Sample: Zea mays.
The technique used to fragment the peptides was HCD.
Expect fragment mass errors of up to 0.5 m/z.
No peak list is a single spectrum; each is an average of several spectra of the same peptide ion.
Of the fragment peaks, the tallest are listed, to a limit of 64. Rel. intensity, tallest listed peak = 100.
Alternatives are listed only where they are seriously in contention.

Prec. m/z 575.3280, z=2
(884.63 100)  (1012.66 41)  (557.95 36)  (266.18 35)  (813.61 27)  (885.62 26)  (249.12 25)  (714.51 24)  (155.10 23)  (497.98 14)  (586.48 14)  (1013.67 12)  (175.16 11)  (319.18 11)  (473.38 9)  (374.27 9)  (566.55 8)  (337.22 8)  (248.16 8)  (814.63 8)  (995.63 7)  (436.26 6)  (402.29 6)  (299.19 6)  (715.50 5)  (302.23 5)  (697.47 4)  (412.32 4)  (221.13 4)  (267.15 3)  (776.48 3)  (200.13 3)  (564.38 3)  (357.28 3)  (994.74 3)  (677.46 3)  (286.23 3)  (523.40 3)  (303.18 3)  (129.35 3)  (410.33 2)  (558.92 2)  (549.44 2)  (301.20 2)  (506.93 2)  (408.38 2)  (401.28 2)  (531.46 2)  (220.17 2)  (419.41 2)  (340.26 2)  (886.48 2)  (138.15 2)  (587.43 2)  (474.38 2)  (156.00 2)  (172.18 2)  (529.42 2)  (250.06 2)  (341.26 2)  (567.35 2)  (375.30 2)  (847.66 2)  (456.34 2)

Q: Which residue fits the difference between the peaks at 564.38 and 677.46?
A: Spacing 113.08 -> leucine or isoleucine (L/I), residue mass 113.08.

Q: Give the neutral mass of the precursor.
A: 1148.641 Da; that is (m/z − 1.00728) times 2.

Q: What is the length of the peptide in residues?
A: A total of 10 residues.

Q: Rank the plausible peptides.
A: HQAVQLVAQR
Match confidence: 99%

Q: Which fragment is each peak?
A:
175.16	y1
248.16	b2-H2O
249.12	b2-NH3
266.18	b2
286.23	y2-NH3
319.18	b3-H2O
337.22	b3
357.28	y3-NH3
374.27	y3
375.30	y3 M+1
408.38	a4
436.26	b4
473.38	y4
474.38	y4 M+1
506.93	y9++
564.38	b5
566.55	prec-H2O++
586.48	y5
587.43	y5 M+1
677.46	b6
697.47	y6-NH3
714.51	y6
715.50	y6 M+1
776.48	b7
813.61	y7
814.63	y7 M+1
884.63	y8
885.62	y8 M+1
994.74	y9-H2O
995.63	y9-NH3
1012.66	y9
1013.67	y9 M+1